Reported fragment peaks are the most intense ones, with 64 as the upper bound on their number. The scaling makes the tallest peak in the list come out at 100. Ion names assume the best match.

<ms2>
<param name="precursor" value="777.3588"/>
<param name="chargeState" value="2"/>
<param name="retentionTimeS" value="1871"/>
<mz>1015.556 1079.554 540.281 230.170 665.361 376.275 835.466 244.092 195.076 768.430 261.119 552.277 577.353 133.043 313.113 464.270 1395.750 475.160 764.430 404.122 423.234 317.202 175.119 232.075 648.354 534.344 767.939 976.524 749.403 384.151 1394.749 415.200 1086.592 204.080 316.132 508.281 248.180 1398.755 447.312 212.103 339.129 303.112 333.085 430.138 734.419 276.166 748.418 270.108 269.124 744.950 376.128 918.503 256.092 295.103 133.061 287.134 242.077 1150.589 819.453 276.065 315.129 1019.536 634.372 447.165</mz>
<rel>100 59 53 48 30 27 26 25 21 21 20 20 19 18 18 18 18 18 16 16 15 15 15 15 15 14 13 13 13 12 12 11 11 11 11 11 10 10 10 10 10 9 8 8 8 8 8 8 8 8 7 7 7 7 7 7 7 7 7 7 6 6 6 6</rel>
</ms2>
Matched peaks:
175.12  y1
276.17  y2
423.23  y3
552.28  y4
665.36  y5
764.43  y6
835.47  y7
1079.55  y9
540.28  y9++
1150.59  y10
244.09  b3
404.12  b4
475.16  b5
918.50  y8-CH4SO
1015.56  y9-CH4SO
508.28  y9-CH4SO++
1086.59  y10-CH4SO
376.13  a4
447.17  a5
316.13  int APM[Oxidation]
333.09  int GDC[Carbamidomethyl]
415.20  int PM[Oxidation]AV
133.04  C(cam) immonium
Call: AGDC[Carbamidomethyl]APM[Oxidation]AVIEFTR - secure, 98%
Mods: carbamidomethylation on C4 and oxidation on M7
Calculated mass: 1552.7014 Da
Error: +1.1 ppm
Bond coverage: 10 of 13
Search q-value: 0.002
Protein match: Large ribosomal subunit protein bL17 (rplQ, A0ABX6NBQ7)
Residues: 105-118
Protein's organism: Oceanidesulfovibrio marinus
Neutral mass: 1552.703 Da

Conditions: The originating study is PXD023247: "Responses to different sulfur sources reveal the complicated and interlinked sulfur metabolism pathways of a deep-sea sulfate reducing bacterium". The sample under study is from Oceanidesulfovibrio marinus. Recorded for this sample: run type: fraction series; strain: CS1; material: cells. The proteins had been digested by trypsin. Fragmentation was carried out by HCD, with Q Exactive Plus as the instrument.